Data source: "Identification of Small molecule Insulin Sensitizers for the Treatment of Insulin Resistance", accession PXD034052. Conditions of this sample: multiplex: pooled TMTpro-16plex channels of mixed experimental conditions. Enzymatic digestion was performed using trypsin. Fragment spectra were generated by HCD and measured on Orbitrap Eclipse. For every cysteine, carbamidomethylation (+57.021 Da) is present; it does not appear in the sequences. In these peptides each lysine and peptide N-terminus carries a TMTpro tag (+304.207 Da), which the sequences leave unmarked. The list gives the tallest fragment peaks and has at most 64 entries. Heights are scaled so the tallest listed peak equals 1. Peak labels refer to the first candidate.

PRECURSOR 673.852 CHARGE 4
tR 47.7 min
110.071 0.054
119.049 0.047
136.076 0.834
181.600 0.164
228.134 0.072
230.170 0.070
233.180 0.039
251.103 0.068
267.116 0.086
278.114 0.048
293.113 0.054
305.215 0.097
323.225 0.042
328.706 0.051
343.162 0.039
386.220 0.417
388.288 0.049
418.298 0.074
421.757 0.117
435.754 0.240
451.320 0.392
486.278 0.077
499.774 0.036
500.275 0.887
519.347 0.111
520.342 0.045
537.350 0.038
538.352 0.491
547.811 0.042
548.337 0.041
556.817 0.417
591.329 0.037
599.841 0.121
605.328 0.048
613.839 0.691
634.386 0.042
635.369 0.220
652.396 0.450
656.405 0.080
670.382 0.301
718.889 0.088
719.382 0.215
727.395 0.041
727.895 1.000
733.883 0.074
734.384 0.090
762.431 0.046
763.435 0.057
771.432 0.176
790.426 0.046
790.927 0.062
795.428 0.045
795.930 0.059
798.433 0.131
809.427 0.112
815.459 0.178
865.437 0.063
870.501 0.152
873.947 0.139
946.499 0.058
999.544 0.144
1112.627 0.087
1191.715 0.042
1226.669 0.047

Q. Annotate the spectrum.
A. 451.320 is y1 +K, 538.352 is y2 +S, 652.396 is y3 +N, 815.459 is y4 +Y, 946.499 is y5 +M, 418.298 is b1 +L, 519.347 is b2 +T, 656.405 is b3 +H, 328.706 is b3²⁺, 771.432 is b4 +D, 386.220 is b4²⁺, 870.501 is b5 +V, 435.754 is b5²⁺, 999.544 is b6 +E, 500.275 is b6²⁺, 1112.627 is b7 +L, 556.817 is b7²⁺, 1226.669 is b8 +N, 613.839 is b8²⁺, 670.382 is b9²⁺ +L, 727.895 is b10²⁺ +D, 809.427 is b11²⁺ +Y, 873.947 is b12²⁺ +E, 520.342 is y2-H2O, 634.386 is y3-H2O, 635.369 is y3-NH3, 798.433 is y4-NH3, 547.811 is b7-H2O²⁺, 605.328 is b8-NH3²⁺, 718.889 is b10-H2O²⁺, 719.382 is b10-NH3²⁺, 865.437 is b12-NH3²⁺, 228.134 is int LN, 278.114 is int YN, 293.113 is int YE, 343.162 is int NLD, 110.071 is imm H, 136.076 is imm Y, 305.215 is whole tag

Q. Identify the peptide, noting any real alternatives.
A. LTHDVELNLDYEMYNSK
Probability correct: 0.99

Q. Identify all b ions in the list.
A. b1, b2, b3, b4, b5, b6, b7, b8, b9, b10, b11 and b12.